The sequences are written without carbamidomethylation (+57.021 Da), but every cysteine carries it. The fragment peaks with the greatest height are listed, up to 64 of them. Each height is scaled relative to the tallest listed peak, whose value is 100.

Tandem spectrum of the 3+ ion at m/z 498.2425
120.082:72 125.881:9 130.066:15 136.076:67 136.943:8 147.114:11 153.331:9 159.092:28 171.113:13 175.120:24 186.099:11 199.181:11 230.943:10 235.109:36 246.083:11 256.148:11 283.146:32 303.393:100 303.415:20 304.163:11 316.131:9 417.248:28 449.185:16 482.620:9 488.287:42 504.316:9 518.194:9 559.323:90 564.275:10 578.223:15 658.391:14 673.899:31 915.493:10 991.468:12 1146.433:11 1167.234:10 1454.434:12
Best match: DFWEQEVAAIER
Chance of being right: 99%
Mass error: +4.2 ppm; Explained intensity: 48%; Backbone bonds with an ion: 8 of 11; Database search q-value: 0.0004; Taxon: Drosophila melanogaster
Annotated peaks: 175.120 = y(1); 304.163 = y(2); 417.248 = y(3); 488.287 = y(4); 559.323 = y(5); 658.391 = y(6); 915.493 = y(8); 449.185 = b(3); 578.223 = b(4); 235.109 = a(2); 171.113 = internal-VA; 316.131 = internal-WE; 120.082 = immonium F; 159.092 = immonium W

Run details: Sample source (organism): Drosophila melanogaster. Peptides were generated by digestion with trypsin. Which fragmentation method? HCD.